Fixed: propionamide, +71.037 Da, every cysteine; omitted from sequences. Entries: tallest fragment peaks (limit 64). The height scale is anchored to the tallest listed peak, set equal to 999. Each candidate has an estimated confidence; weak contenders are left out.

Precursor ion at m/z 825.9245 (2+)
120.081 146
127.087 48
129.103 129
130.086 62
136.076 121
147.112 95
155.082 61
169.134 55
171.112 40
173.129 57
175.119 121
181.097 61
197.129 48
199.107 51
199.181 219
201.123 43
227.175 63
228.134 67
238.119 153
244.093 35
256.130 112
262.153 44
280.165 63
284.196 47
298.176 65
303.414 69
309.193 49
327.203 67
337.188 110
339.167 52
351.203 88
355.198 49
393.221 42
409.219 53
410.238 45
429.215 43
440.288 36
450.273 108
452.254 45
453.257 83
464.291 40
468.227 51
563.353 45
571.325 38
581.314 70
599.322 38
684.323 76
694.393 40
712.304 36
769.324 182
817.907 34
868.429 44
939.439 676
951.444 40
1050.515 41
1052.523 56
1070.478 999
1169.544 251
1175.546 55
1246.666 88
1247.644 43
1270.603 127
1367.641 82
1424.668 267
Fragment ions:
120.081: immonium F
127.087: internal-GP-CO
155.082: internal-GP
171.112: internal-LG
173.129: internal-TV-CO
175.119: y1
181.097: internal-PT-H2O
199.107: internal-PT
199.181: a2
201.123: internal-TV
227.175: b2
228.134: internal-LGG
238.119: internal-GPT-H2O
256.130: internal-GPT
262.153: y2
280.165: internal-PTV-H2O
284.196: b3
298.176: internal-PTV
355.198: internal-GPTV
409.219: y3
429.215: internal-PTVM
464.291: b5-H2O
563.353: b6-H2O
599.322: internal-PTVMLG
684.323: y12++
694.393: b7-H2O
712.304: y5
769.324: y6
939.439: y8
1070.478: y9
1169.544: y10
1270.603: y11
1367.641: y12
1424.668: y13
Candidates, best first:
1) LLGPTVMLGGCEFSR (very high)
Chemical formula: C72H119N19O21S2; Monoisotopic mass: 1649.8269 Da; Precursor mass error: +4.5 ppm; Cleavages seen: 11 of 14; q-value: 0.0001; Protein match: Protein KRI1 homolog (KRI1, Q8N9T8); Location: 657-671; Protein's organism: Homo sapiens; Order taken from the database: L8-G9, C11-E12

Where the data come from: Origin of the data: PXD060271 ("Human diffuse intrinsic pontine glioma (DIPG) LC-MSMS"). Source species: Homo sapiens. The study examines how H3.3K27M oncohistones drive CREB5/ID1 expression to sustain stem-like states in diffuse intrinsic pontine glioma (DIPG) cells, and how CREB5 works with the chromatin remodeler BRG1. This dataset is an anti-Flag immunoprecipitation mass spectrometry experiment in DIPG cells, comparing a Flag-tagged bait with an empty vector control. Proteolytic enzyme: trypsin. Acquisition details: instrument Q Exactive HF, fragmentation HCD.